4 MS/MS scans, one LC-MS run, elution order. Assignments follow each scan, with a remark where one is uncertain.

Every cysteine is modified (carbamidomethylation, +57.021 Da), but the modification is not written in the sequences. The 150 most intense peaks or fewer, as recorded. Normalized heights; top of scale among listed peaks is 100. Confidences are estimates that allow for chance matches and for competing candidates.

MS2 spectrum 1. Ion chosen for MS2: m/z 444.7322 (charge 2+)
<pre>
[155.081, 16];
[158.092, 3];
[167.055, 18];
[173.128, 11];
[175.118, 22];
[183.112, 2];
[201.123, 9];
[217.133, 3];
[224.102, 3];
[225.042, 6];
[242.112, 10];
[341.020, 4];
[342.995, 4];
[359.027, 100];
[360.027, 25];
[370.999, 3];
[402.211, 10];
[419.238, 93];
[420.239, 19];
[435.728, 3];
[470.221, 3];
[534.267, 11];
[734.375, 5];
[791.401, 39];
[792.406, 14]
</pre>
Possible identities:
1) PGSIDPFR, 99%
Peak annotations:
- 155.081: b2
- 158.092: y1-NH3
- 173.128: internal SI-CO
- 175.118: y1
- 183.112: internal SI-H2O
- 201.123: internal SI
- 224.102: b3-H2O
- 242.112: b3
- 402.211: y3-NH3
- 419.238: y3
- 420.239: y3 13C
- 435.728: p-H2O^2
- 470.221: b5
- 534.267: y4
- 734.375: y6
- 791.401: y7
- 792.406: y7 13C

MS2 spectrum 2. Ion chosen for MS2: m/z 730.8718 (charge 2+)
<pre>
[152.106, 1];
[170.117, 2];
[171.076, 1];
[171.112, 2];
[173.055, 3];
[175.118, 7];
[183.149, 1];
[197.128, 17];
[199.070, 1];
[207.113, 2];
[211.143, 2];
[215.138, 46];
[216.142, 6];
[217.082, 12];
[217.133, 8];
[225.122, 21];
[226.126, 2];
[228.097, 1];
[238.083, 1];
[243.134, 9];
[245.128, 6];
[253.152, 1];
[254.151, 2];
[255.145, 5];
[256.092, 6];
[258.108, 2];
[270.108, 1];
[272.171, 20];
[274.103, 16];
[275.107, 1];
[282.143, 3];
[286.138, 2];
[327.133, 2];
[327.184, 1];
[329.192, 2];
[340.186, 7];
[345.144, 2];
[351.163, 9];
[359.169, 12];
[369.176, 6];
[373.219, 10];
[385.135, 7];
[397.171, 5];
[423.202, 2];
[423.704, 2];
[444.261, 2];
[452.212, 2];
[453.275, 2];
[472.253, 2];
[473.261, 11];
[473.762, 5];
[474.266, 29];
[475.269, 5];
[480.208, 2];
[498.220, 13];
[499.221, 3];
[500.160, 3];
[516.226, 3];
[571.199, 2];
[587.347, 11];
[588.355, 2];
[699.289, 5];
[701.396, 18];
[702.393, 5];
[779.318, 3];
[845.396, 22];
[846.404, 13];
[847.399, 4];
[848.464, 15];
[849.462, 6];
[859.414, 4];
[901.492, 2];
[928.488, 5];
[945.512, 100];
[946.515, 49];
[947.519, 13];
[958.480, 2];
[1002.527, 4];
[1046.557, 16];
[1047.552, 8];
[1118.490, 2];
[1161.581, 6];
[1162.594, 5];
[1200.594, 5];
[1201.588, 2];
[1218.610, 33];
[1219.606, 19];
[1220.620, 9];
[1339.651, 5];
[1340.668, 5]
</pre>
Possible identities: no reliable match

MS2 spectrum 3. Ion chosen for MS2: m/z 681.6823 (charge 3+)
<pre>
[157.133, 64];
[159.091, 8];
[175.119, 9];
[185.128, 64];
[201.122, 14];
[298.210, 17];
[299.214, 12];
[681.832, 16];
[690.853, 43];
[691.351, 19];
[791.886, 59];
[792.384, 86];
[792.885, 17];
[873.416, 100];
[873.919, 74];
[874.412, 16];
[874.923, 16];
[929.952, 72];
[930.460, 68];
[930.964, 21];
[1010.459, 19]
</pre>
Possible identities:
1) ALLYSDITR(me)PGGNMYTTR, 30%
2) ALLYSDITRPGGNMYTTR(me), 5%
Localization is not certain.
Peak annotations, taking the likeliest candidate:
- 157.133: a2
- 175.119: y1
- 185.128: b2
- 298.210: b3
- 690.853: y12^2
- 691.351: y12^2 13C
- 791.886: y14^2
- 792.384: y14^2 13C
- 792.885: y14^2 13C2
- 873.416: y15^2
- 873.919: y15^2 13C
- 929.952: y16^2
- 930.460: y16^2 13C
- 930.964: y16^2 13C2

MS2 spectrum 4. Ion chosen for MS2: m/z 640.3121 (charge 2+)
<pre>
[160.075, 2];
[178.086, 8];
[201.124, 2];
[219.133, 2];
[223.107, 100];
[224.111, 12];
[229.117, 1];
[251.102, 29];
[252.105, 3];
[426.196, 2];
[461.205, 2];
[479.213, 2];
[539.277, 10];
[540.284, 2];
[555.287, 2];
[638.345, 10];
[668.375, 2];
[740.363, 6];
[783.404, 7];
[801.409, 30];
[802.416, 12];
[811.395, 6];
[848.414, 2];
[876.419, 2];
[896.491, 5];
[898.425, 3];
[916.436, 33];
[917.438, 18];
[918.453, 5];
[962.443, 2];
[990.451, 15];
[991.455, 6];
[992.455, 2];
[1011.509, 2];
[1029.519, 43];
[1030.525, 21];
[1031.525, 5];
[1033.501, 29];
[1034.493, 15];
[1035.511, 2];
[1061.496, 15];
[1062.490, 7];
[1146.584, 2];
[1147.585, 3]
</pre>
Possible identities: unassigned

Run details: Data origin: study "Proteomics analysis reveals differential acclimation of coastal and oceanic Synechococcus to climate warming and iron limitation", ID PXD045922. Two marine Synechococcus strains, an oceanic isolate (clade II) and a coastal isolate (clade CB5), were acclimated in semi-continuous triplicate cultures to iron-replete or iron-limited conditions at 27°C and 30°C to study how warming and iron limitation jointly shape physiology and the proteome. Proteomes were compared between temperature and iron treatments within each strain. Recorded for this sample: organism: Synechococcus sp; material: cells; medium: Aquil synthetic seawater. Enzyme used for proteolysis: trypsin. The instrument was Q Exactive.